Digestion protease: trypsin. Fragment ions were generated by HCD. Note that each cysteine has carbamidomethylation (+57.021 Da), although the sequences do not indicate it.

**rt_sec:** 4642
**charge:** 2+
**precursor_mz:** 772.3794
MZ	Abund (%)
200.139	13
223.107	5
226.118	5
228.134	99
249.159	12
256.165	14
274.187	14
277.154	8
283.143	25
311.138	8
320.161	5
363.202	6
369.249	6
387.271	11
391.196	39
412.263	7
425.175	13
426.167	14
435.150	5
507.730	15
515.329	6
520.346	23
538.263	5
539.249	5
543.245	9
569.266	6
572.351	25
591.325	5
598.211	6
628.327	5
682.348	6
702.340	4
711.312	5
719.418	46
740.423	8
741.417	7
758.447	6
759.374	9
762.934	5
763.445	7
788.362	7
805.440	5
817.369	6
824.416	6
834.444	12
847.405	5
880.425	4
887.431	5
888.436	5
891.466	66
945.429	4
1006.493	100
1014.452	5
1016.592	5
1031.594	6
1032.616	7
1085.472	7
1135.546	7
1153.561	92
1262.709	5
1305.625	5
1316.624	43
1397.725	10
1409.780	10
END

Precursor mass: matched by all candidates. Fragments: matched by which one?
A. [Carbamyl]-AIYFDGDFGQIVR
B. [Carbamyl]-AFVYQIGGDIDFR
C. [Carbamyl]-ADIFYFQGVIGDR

Option A: [Carbamyl]-AIYFDGDFGQIVR. Compare the matched b and y ions: 13 for A, 0 for B and 1 for C.

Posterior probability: 99%
Explained peaks: 200.139 [a2] | 228.134 [b2] | 249.159 [internal IY-CO] | 274.187 [y2] | 277.154 [internal IY] | 283.143 [internal YF-CO] | 311.138 [internal YF] | 363.202 [a3] | 387.271 [y3] | 391.196 [b3] | 426.167 [internal YFD] | 435.150 [internal FDGD] | 515.329 [y4] | 538.263 [b4] | 539.249 [internal IYFD] | 572.351 [y5] | 719.418 [y6] | 834.444 [y7] | 891.466 [y8] | 1006.493 [y9] | 1135.546 [y10-H2O] | 1153.561 [y10] | 1316.624 [y11]